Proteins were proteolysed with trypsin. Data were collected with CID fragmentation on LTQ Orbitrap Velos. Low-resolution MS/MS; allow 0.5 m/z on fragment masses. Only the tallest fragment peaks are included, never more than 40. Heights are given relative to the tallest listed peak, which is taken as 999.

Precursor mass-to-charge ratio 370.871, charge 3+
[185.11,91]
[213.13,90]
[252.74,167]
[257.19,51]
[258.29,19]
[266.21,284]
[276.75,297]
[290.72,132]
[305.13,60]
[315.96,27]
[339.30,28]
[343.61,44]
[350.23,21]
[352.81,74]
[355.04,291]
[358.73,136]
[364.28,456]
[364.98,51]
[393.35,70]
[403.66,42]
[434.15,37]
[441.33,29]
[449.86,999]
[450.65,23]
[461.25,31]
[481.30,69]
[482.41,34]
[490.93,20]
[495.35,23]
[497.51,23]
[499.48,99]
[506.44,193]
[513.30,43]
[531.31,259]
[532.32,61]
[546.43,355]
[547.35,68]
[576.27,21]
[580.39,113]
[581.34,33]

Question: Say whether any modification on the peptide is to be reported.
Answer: No.

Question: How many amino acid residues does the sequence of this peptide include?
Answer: 10 residues long.

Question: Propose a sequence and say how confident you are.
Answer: VLHVMPETGK (99%)

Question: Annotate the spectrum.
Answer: 449.86 y8²⁺ | 266.21 y5²⁺ | 531.31 y5 | 506.44 y9²⁺ | 290.72 b5²⁺ | 580.39 b5 | 185.11 a2 | 213.13 b2 | 532.32 y5 isotope | 305.13 y3 | 434.15 y4 | 581.34 b5 isotope | 339.30 b6²⁺ | 350.23 b3

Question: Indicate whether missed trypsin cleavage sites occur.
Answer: No missed sites.

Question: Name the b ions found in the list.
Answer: b2, b3, b5 and b6.